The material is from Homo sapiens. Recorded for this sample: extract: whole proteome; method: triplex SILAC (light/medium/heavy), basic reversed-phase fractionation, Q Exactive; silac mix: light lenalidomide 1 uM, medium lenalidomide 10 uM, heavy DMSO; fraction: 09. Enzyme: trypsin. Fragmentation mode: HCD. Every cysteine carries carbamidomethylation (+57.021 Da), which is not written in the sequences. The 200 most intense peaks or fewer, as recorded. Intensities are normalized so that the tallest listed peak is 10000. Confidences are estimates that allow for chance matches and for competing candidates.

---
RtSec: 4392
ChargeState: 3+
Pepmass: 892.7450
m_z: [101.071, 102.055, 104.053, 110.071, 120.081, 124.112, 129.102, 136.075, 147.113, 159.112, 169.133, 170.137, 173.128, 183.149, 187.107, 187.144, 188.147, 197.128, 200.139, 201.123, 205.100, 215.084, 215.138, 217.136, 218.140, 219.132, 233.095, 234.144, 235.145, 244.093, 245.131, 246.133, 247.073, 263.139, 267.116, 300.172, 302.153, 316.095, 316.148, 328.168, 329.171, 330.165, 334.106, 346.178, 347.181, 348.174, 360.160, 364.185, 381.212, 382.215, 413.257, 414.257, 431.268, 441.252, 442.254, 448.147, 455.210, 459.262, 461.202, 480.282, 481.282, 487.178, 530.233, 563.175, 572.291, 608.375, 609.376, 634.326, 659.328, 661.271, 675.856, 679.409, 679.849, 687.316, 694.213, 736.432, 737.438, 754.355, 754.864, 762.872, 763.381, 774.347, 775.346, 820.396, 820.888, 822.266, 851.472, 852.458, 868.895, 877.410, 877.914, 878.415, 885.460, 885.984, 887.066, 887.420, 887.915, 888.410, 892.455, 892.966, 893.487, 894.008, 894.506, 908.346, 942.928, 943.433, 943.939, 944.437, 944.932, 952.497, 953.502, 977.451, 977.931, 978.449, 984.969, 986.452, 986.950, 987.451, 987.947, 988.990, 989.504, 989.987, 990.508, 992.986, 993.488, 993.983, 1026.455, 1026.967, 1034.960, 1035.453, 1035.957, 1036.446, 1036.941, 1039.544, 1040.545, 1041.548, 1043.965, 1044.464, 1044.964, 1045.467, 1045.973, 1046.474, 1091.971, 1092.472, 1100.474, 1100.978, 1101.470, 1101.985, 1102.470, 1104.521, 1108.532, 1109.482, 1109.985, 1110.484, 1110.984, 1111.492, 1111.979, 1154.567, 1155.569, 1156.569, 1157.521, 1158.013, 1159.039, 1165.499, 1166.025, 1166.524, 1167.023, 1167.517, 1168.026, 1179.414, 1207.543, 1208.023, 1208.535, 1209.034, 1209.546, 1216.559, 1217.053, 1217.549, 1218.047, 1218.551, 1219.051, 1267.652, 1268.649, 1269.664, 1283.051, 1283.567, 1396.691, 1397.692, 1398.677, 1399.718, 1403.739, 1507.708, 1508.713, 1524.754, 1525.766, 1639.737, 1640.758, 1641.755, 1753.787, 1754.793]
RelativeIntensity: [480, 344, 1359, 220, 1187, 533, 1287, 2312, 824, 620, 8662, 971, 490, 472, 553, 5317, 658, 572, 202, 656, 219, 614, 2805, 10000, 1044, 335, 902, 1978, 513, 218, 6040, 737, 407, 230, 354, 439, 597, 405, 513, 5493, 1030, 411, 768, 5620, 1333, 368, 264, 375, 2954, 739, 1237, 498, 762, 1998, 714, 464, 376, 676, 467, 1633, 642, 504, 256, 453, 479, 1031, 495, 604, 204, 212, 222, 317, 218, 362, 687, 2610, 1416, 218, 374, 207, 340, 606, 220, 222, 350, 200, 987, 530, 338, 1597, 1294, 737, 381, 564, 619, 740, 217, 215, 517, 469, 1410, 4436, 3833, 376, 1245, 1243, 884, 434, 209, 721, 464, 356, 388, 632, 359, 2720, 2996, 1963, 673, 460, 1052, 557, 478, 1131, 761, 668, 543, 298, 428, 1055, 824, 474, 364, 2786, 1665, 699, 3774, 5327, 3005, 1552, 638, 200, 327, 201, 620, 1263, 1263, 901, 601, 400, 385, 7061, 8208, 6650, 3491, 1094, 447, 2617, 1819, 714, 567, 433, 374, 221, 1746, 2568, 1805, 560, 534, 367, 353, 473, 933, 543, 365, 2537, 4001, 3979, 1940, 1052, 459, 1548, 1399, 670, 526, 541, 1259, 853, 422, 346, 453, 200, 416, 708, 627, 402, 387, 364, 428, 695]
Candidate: LMTIMDSMNDQELDSTDGAKVFSK (99%)
Molecular formula: C111H182N28O42S3
Calculated mass: 2675.2129 Da
Error: +0.1 ppm
Share of listed intensity explained: 74%
Source protein: Signal recognition particle subunit SRP54 (SRP54, P61011)
Stretches of unproven order: L1-M2
Annotated peaks:
  101.071 imm Q
  102.055 imm E
  104.053 imm M
  120.081 imm F
  129.102 y1-H2O
  147.113 y1
  187.144 internal TI-CO
  188.147 internal TI-CO M+1
  197.128 internal TI-H2O
  200.139 internal AK
  205.100 internal MT-CO
  215.084 internal MT-H2O
  215.138 internal TI
  217.136 a2
  218.140 a2 M+1
  233.095 internal MT
  234.144 y2
  235.145 y2 M+1
  244.093 internal DQ
  245.131 b2
  246.133 b2 M+1
  247.073 internal MD
  316.095 internal MDS-H2O
  316.148 internal LDS
  328.168 b3-H2O
  329.171 b3-H2O M+1
  334.106 internal MDS
  346.178 b3
  347.181 b3 M+1
  360.160 internal IMD
  364.185 y3-NH3
  381.212 y3
  382.215 y3 M+1
  431.268 a4
  441.252 b4-H2O
  442.254 b4-H2O M+1
  448.147 internal DSMN
  459.262 b4
  461.202 internal TIMD
  480.282 y4
  481.282 y4 M+1
  487.178 internal NDQE
  572.291 b5-H2O
  608.375 y5
  609.376 y5 M+1
  634.326 y12^2+
  679.409 y6
  687.316 b6-H2O
  736.432 y7
  737.438 y7 M+1
  754.355 y14-NH3^2+
  762.872 y14^2+
  774.347 b7-H2O
  775.346 b7-H2O M+1
  820.396 y15^2+
  851.472 y8
  868.895 y16-NH3^2+
  877.410 y16^2+
  877.914 y16^2+ M+1
  878.415 y16^2+ M+2
  887.066 precursor-NH3^3+
  942.928 y17^2+
  943.433 y17^2+ M+1
  943.939 y17^2+ M+2
  944.437 y17^2+ M+3
  952.497 y9
  953.502 y9 M+1
  977.451 y18-H2O^2+
  977.931 y18-NH3^2+
  986.452 y18^2+
  986.950 y18^2+ M+1
  987.451 y18^2+ M+2
  987.947 y18^2+ M+3
  1034.960 y19-H2O^2+
  1035.453 y19-NH3^2+
  1035.957 y19-NH3^2+ M+1
  1039.544 y10
  1040.545 y10 M+1
  1041.548 y10 M+2
  1043.965 y19^2+
  1044.464 y19^2+ M+1
  1044.964 y19^2+ M+2
  1045.467 y19^2+ M+3
  1100.474 y20-H2O^2+
  1100.978 y20-NH3^2+
  1109.482 y20^2+
  1109.985 y20^2+ M+1
  1110.484 y20^2+ M+2
  1110.984 y20^2+ M+3
  1154.567 y11
  1155.569 y11 M+1
  1156.569 y11 M+2
  1157.521 y21-NH3^2+
  1158.013 y21-NH3^2+ M+1
  1166.025 y21^2+
  1166.524 y21^2+ M+1
  1167.023 y21^2+ M+2
  1167.517 y21^2+ M+3
  1207.543 y22-H2O^2+
  1208.023 y22-NH3^2+
  1208.535 y22-NH3^2+ M+1
  1209.034 y22-NH3^2+ M+2
  1216.559 y22^2+
  1217.053 y22^2+ M+1
  1217.549 y22^2+ M+2
  1218.047 y22^2+ M+3
  1267.652 y12
  1268.649 y12 M+1
  1396.691 y13
  1397.692 y13 M+1
  1507.708 y14-NH3
  1524.754 y14
  1525.766 y14 M+1